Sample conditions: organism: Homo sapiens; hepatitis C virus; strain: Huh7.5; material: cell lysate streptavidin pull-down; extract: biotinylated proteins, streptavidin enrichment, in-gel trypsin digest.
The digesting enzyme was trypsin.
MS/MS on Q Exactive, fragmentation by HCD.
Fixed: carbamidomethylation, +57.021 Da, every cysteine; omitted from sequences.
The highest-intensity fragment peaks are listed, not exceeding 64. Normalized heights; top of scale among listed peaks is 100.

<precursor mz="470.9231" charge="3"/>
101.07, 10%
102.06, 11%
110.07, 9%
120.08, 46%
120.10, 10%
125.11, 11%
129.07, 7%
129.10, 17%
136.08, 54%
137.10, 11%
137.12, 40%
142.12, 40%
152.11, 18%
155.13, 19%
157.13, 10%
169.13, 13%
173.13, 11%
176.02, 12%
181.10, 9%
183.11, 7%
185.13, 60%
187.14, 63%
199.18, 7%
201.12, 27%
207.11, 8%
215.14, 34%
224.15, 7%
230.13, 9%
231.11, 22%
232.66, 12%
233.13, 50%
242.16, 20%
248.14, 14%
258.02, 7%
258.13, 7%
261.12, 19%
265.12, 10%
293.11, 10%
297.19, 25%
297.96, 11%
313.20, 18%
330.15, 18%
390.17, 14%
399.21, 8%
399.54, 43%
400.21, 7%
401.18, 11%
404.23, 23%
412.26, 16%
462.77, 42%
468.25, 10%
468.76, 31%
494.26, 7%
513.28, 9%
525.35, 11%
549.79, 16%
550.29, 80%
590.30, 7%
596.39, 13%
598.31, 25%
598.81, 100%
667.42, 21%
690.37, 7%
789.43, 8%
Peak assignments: imm. E 102.06 | imm. Y 136.08 | y1 185.13 | a2 187.14 | b2 215.14 | y3-17^2 224.15 | y3^2 232.66 | y4^2 297.19 | PYE internal 390.17 | y9^3 399.54 | y6^2 404.23 | y7^2 468.76 | y8^2 550.29 | y9-17^2 590.30 | y9^2 598.81
Likeliest peptide: LTPYEVDELR[Label:13C(6)15N(4)]R[Label:13C(6)15N(4)]
Est. probability: 99%
Precursor error: +4.0 ppm | Explained intensity: 42% | Backbone bonds with an ion: 7 of 10 | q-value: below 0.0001 | From protein: Probable ATP-dependent RNA helicase DDX17 (DDX17, Q92841) | Position in protein: 144-154 | Observed mass: 1409.747 Da | Residues whose order the peaks leave open: L1-T2, V6-D7, L9-R10